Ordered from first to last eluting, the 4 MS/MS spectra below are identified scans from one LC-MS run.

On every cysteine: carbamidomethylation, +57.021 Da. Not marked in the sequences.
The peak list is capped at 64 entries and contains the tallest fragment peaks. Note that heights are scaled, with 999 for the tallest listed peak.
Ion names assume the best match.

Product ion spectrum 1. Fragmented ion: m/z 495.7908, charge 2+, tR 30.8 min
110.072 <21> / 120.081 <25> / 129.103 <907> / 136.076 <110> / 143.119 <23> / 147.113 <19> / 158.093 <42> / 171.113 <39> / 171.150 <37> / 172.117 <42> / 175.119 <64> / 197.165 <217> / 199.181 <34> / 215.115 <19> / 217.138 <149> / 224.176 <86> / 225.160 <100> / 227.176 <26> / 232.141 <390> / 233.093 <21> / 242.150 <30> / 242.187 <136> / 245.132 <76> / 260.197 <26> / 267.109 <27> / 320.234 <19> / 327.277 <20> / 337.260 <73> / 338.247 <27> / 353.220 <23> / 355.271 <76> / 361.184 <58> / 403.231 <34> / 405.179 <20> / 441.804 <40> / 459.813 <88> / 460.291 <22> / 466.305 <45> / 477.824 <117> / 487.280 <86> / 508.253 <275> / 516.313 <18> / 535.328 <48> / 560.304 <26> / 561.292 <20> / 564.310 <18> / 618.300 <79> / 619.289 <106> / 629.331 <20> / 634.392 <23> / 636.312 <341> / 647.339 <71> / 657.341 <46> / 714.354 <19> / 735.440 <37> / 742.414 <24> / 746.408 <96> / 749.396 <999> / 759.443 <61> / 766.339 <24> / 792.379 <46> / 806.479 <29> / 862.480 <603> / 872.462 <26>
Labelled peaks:
175.119: y1
232.141: y2
361.184: y3
508.253: y4
636.312: y5
749.396: y6
862.480: y7
242.187: b2
355.271: b3
759.443: b6
158.093: y1-NH3
215.115: y2-NH3
618.300: y5-H2O
619.289: y5-NH3
224.176: b2-H2O
225.160: b2-NH3
337.260: b3-H2O
338.247: b3-NH3
466.305: b4-NH3
742.414: b6-NH3
327.277: a3
487.280: parent-NH3^2
199.181: int. LL-CO
227.176: int. LL
242.150: int. LQ
405.179: int. QFE
120.081: imm F
Possible sequences:
1. KLLQFEGR [very strong, 99%]
Protein: Cyclin-dependent kinase 16 (CDK16, Q00536); Species: Homo sapiens; Precursor neutral mass: 989.567 Da

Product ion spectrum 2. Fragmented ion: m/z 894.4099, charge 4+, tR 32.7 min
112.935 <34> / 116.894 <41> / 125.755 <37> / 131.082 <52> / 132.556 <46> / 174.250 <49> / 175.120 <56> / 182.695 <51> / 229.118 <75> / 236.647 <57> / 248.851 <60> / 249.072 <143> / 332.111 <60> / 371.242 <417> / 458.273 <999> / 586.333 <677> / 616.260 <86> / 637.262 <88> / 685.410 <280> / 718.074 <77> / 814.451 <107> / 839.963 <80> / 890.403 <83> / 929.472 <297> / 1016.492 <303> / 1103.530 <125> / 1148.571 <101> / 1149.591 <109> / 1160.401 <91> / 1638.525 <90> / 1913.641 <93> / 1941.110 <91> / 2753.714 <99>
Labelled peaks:
175.120: y1
371.242: y3
458.273: y4
586.333: y5
685.410: y6
814.451: y7
929.472: y8
1016.492: y9
1103.530: y10
131.082: a2
229.118: int. DL
332.111: int. ESD
Possible sequences:
1. SAPEIVHEDLKM(+15.99)GSDGESDQASATSSDEVQSPVR [strong, 90%]
Protein: Cyclin-dependent kinase 16 (CDK16, Q00536); Species: Homo sapiens; Precursor neutral mass: 3573.610 Da

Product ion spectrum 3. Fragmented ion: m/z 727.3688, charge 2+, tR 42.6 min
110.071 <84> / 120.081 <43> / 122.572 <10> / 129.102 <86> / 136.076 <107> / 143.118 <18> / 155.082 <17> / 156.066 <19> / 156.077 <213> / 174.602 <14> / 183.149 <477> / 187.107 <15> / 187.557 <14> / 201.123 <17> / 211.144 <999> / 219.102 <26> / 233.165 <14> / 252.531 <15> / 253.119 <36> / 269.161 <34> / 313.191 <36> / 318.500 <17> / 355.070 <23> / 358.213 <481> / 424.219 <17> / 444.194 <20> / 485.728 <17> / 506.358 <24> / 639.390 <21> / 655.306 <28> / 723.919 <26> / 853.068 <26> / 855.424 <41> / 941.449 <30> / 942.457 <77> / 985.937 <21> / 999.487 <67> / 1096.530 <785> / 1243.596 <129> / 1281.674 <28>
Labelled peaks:
156.077: y1
269.161: y2
655.306: y5
855.424: y7
942.457: y8
1096.530: y10
1243.596: y11
211.144: b2
358.213: b3
183.149: a2
155.082: int. PG
201.123: int. TV
110.071: imm H
120.081: imm F
Possible sequences:
1. PLFPGSTVEEQLH [very strong, 99%]
Protein: Cyclin-dependent kinase 16 (CDK16, Q00536); Species: Homo sapiens; Precursor neutral mass: 1452.723 Da

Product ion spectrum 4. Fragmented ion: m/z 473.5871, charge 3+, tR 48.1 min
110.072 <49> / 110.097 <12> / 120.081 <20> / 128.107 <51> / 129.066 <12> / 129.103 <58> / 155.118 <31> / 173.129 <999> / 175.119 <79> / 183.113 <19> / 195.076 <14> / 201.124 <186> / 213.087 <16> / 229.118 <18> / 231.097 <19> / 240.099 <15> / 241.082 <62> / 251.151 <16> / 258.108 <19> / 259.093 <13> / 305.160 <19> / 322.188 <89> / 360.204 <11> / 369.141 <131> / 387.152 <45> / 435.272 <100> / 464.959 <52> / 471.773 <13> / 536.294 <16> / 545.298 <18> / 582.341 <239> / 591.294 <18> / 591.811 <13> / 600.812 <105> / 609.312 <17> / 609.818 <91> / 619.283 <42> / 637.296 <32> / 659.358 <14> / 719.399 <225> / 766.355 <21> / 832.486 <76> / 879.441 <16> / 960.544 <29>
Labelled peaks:
175.119: y1
322.188: y2
435.272: y3
582.341: y4
719.399: y5
360.204: y5^2
832.486: y6
960.544: y7
545.298: y8^2
609.818: y9^2
659.358: y10^2
201.124: b2
305.160: y2-NH3
536.294: y8-H2O^2
600.812: y9-H2O^2
183.113: b2-H2O
173.129: a2
229.118: int. VE
231.097: int. EE-CO
240.099: int. EQ-H2O
241.082: int. EE-H2O
251.151: int. LH
258.108: int. EQ
259.093: int. EE
369.141: int. EEQ-H2O
387.152: int. EEQ
110.072: imm H
120.081: imm F
Possible sequences:
1. TVEEQLHFIFR [very strong, 99%]
Protein: Cyclin-dependent kinase 16 (CDK16, Q00536); Species: Homo sapiens; Precursor neutral mass: 1417.739 Da

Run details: Organism: Homo sapiens. Fragmentation technique: HCD.